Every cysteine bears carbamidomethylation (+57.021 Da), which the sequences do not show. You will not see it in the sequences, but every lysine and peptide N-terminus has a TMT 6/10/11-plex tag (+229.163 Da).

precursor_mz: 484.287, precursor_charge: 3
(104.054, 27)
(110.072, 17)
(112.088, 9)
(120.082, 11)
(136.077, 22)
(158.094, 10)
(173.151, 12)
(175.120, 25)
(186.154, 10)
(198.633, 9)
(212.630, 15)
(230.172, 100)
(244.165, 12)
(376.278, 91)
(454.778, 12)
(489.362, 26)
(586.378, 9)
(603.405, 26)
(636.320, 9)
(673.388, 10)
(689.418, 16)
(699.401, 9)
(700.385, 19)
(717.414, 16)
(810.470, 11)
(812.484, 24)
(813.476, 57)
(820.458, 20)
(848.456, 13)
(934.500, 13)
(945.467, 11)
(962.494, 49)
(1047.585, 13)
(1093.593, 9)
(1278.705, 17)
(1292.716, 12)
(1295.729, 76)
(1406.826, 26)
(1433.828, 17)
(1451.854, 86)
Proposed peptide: RETTMNIK
Certainty: very high
Modified residues: only the fixed ones
Formula: C56[13C]8H113N15[15N]2O18S
Theoretical neutral mass: 1449.8379 Da
Taxon: Cupriavidus necator
Neutral mass: 1449.839 Da
Peak identities: 104.054 imm(M), 112.088 imm(R-NH3), 230.172 whole tag, 376.278 y1, 489.362 y2, 586.378 y3-NH3, 603.405 y3, 689.418 a4, 699.401 b4-H2O, 700.385 b4-NH3, 717.414 b4, 820.458 a5, 848.456 b5, 934.500 a6, 945.467 b6-NH3, 962.494 b6, 1047.585 y7-H2O

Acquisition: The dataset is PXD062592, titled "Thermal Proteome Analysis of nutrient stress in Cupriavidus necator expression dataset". The sample analysed here came from Cupriavidus necator H16. Conditions of this sample: strain: H16; material: cells. Proteolytic enzyme: trypsin. Measured on Q Exactive. Fragment peaks have been charge-reduced to 1+ wherever their charge could be determined.